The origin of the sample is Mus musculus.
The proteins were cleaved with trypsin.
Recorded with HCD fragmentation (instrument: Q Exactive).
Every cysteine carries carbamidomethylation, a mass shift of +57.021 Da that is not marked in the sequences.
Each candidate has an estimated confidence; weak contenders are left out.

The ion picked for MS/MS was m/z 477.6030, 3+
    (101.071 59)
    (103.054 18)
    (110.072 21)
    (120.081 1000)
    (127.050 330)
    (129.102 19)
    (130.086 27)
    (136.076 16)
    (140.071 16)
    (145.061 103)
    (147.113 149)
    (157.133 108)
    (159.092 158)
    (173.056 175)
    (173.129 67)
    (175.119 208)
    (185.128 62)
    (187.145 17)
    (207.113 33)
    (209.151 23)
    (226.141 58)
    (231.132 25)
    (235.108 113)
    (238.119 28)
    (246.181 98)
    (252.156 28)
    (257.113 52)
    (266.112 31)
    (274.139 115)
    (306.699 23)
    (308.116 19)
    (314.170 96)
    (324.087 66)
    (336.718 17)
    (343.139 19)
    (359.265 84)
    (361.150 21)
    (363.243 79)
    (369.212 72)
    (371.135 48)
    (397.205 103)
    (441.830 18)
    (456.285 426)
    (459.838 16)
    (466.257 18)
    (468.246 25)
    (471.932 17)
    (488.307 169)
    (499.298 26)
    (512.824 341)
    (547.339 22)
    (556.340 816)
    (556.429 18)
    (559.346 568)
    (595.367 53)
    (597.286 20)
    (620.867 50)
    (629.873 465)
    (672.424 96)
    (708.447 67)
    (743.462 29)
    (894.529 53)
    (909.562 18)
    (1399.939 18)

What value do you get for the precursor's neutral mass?
Neutral mass: 1429.787 Da; formula: (m/z − 1.00728) × 3.

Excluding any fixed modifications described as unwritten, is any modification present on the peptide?
No modifications to list.

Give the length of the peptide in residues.
Peptide length = 12 residues.

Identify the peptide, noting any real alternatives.
GDFSLWLRPALR
Conf.: 0.99

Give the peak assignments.
- 120.081: imm F
- 145.061: a2
- 157.133: int AL-CO
- 159.092: imm W
- 173.056: b2
- 175.119: y1
- 185.128: int AL
- 207.113: int FS-CO
- 235.108: int FS
- 306.699: y5++
- 363.243: y6++
- 512.824: y8++
- 547.339: y9-H2O++
- 556.340: y9++
- 595.367: y5-NH3
- 620.867: y10-H2O++
- 629.873: y10++
- 708.447: y6-NH3
- 894.529: y7-NH3

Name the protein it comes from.
Lymphocyte activation gene 3 protein (Lag3, Q61790), residues 126 to 137.

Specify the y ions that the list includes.
y1, y5, y6, y8, y9 and y10.